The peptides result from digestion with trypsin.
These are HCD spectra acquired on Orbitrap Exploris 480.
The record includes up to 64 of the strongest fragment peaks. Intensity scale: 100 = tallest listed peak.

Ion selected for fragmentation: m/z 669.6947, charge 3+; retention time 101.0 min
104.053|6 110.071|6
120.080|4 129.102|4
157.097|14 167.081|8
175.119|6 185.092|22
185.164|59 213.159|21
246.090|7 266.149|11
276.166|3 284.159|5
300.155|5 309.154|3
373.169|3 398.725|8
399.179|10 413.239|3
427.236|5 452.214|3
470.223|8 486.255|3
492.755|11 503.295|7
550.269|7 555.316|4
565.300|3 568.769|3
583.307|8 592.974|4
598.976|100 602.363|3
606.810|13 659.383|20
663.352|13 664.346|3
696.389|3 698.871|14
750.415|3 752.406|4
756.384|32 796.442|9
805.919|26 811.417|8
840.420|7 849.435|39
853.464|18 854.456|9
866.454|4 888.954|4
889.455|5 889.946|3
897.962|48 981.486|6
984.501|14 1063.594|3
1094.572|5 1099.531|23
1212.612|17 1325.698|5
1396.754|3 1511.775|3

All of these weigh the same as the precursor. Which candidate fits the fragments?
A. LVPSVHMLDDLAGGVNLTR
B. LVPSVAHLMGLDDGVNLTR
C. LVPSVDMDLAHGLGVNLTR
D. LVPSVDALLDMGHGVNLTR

Pick D, LVPSVDALLDMGHGVNLTR.

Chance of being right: 99%
Peak annotations: 104.053 = Imm-M; 110.071 = Imm-H; 129.102 = int GV-CO; 157.097 = int GV; 167.081 = int PS-H2O; 175.119 = y1; 185.092 = int PS; 185.164 = a2; 213.159 = b2; 266.149 = int VPS-H2O; 276.166 = y2; 284.159 = int VPS; 300.155 = int DAL; 373.169 = int SVDA; 398.725 = y7²⁺; 413.239 = int DALL; 427.236 = y8²⁺; 470.223 = int PSVDA; 492.755 = y9²⁺; 503.295 = y4; 550.269 = y10²⁺; 583.307 = int PSVDAL; 598.976 = y17³⁺; 602.363 = y5; 606.810 = y11²⁺; 659.383 = y6; 663.352 = y12²⁺; 698.871 = y13²⁺; 756.384 = y14²⁺; 796.442 = y7; 805.919 = y15²⁺; 849.435 = y16²⁺; 853.464 = y8; 866.454 = b17²⁺; 888.954 = y17-H2O²⁺; 889.455 = y17-NH3²⁺; 897.962 = y17²⁺; 984.501 = y9; 1099.531 = y10; 1212.612 = y11; 1325.698 = y12; 1511.775 = y14